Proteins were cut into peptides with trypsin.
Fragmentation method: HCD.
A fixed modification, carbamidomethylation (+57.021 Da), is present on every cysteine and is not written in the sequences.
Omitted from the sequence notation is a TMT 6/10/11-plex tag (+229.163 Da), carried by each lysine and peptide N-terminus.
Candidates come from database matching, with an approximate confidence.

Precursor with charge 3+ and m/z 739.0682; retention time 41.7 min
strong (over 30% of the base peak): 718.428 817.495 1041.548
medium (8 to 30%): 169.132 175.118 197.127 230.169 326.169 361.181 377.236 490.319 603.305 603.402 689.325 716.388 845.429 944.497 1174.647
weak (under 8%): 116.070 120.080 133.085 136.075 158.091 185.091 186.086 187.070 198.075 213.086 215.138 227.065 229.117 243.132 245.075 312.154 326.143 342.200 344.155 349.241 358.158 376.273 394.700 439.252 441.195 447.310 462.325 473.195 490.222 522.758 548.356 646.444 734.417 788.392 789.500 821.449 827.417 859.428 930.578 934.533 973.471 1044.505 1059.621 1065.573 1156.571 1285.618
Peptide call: FLLDVLEDPVELIEGER, probability 99%
Modified residues: only the fixed ones
Formula: C98[13C]4H164N21[15N]O32
Monoisotopic mass: 2214.1987 Da
Bonds covered: 15 of 16
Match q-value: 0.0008
Specificity: one end was not made by the enzyme
Labelled peaks: {"imm F": 120.080, "y_1-NH3": 158.091, "internal-PV-CO": 169.132, "y_1": 175.118, "internal-DP-CO": 185.091, "internal-EG": 187.070, "internal-PV": 197.127, "internal-DP": 213.086, "internal-LE-CO": 215.138, "internal-ED-H2O": 227.065, "internal-LD": 229.117, "whole tag": 230.169, "internal-LE": 243.132, "internal-ED": 245.075, "internal-DPV": 312.154, "internal-PVE": 326.169, "internal-LLD": 342.200, "y_3-NH3": 344.155, "a_1": 349.241, "internal-LED": 358.158, "y_3": 361.181, "b_1": 377.236, "internal-PVEL": 439.252, "internal-EDPV": 441.195, "a_2": 462.325, "y_4-NH3": 473.195, "y_4": 490.222, "b_2": 490.319, "y_5": 603.305, "b_3": 603.402, "y_6": 716.388, "b_4": 718.428, "a_5": 789.500, "b_5": 817.495, "y_7-H2O": 827.417, "y_7": 845.429, "b_6": 930.578, "y_8": 944.497, "y_9": 1041.548, "b_7": 1059.621, "y_10": 1156.571, "b_8": 1174.647, "y_11": 1285.618}